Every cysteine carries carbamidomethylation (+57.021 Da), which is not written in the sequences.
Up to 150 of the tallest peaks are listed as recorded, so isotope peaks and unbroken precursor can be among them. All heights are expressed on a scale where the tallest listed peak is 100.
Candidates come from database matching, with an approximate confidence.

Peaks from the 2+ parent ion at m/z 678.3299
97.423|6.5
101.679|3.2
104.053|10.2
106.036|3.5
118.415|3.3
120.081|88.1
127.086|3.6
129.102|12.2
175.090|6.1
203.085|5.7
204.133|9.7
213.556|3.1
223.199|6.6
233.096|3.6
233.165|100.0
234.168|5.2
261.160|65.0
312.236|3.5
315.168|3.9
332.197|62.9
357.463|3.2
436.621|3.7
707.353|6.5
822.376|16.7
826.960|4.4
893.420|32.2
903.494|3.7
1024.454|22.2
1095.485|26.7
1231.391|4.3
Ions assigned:
y2 +GK: 204.133
y6: 707.353
y7 +D: 822.376
y8 +A: 893.420
y10 +AM: 1095.485
b2 +LF: 261.160
b3 +A: 332.197
b9: 1024.454
y1-H2O: 129.102
y3-NH3: 315.168
a2: 233.165
AM-CO internal: 175.090
AM internal: 203.085
immonium M: 104.053
immonium F: 120.081
a2 iso1: 234.168
Top hit: LFAMADMMLQGK [0.99]
PTMs: none
Calculated monoisotopic mass: 1354.6447 Da
Precursor mass error: +0.4 ppm
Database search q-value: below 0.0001
Protein match: Putative hemerythrin HHE cation binding domain protein (NVIE_002020, A0A060HGA5)
Organism: Nitrososphaera viennensis
Precursor neutral mass: 1354.645 Da

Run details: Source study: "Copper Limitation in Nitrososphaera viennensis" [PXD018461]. Taxonomy: Nitrososphaera viennensis EN76. Experimental condition: strain: EN76; material: cells; treatment: copper limitation (TETA chelator); time: 13 days; extract: TRIzol protein extract. Cleaved with trypsin. Acquisition instrument: Q Exactive Plus. Fragment m/z values are singly charged equivalents where a charge could be assigned, and as recorded otherwise.